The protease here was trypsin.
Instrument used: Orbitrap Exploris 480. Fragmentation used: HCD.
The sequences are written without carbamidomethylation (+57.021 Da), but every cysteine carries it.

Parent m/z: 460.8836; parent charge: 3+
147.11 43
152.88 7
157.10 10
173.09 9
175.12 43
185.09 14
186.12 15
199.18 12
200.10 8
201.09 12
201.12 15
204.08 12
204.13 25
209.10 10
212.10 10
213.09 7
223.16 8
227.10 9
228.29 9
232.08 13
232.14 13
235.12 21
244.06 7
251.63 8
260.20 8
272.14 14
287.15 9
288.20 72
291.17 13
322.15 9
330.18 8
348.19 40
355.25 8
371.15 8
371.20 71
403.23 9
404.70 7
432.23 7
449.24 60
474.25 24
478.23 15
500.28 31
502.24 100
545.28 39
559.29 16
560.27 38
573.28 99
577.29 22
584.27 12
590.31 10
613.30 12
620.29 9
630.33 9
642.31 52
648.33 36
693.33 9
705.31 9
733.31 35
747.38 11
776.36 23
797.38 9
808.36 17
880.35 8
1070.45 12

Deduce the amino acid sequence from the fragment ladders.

The precursor is at m/z 460.8836, its charge is 3+, and its neutral mass is 1379.629 Da.

The y series goes from the C-terminus, and its starting value is water plus a proton (19.018):
y1 147.11: +128.09 = K
y2 204.13: +57.02 = G
y3 291.17: +87.04 = S
y4 348.19: +57.02 = G
y5 449.24: +101.05 = T
y6 577.29: +128.05 = Q
y7 648.33: +71.04 = A
y8 808.36: +160.03 = C(+57.02)
Remaining mass between the last y ion and MH+: 572.28 = a gap that this step does not resolve

The b series goes from the N-terminus, and its starting value is a proton (1.007):
b2 272.14: +271.13 = a mass that would fit D + R
b3 371.20: +99.06 = V
b4 502.24: +131.04 = M
b5 573.28: +71.04 = A
b6 733.31: +160.03 = C(+57.02)

What the steps support is [271.13 Da]VMACAQTGSGK; they leave the rest open.

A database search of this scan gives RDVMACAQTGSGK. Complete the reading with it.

- RD: calculated 271.128, observed 271.13
The whole peptide comes to 1379.629 Da, against 1379.629 measured.

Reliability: 99%
Explained peaks:
147.11  y1
186.12  y2-H2O
200.10  int. AQ
204.08  int. AC-CO
204.13  y2
232.08  int. AC
251.63  b4^2
272.14  b2
287.15  b5^2
291.17  y3
330.18  y4-H2O
348.19  y4
371.20  b3
449.24  y5
474.25  a4
502.24  b4
545.28  a5
559.29  y6-H2O
560.27  y6-NH3
573.28  b5
577.29  y6
630.33  y7-H2O
648.33  y7
705.31  a6
733.31  b6
808.36  y8
Probable second peptide in the scan: HPSKPEPSGECHPDLR, charge 4, m/z 461.47; its peaks: y1 175.12, b2 235.12, y2 288.20, b3 322.15, y3 403.23, y4 500.28, y6 797.38